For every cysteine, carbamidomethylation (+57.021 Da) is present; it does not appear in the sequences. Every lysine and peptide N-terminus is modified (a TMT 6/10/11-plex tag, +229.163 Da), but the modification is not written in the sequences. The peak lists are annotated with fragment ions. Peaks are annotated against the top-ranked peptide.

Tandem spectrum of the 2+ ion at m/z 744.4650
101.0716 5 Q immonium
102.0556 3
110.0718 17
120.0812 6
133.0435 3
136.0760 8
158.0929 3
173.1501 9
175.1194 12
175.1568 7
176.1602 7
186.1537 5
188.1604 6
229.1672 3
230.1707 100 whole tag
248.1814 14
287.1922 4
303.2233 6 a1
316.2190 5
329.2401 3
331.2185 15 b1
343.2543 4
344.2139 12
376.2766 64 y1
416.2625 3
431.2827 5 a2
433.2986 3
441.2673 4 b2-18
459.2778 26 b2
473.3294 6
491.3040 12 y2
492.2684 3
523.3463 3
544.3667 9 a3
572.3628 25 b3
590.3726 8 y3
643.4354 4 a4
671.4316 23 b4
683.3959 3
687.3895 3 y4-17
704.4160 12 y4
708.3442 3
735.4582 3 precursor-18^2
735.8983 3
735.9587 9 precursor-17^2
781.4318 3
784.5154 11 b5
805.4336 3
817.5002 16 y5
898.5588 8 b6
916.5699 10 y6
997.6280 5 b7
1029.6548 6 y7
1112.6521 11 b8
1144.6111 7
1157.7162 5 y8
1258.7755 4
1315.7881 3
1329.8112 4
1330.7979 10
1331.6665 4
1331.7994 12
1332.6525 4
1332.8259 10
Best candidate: TQLVLNVDK (confidence 0.99)
Error: +2.0 ppm
Matched intensity: 65%
Bonds covered: 8 of 8
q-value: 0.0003
From protein: Vesicle transport through interaction with t-SNAREs 1A (VTI1A, A0A669C162)
Residues: 35-43
Order not fixed by the main ion series: none

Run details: Organism(s): Oreochromis niloticus niloticus. Experimental condition: fraction: 5. Proteins were digested with trypsin. Instrument and fragmentation method: Q Exactive, HCD.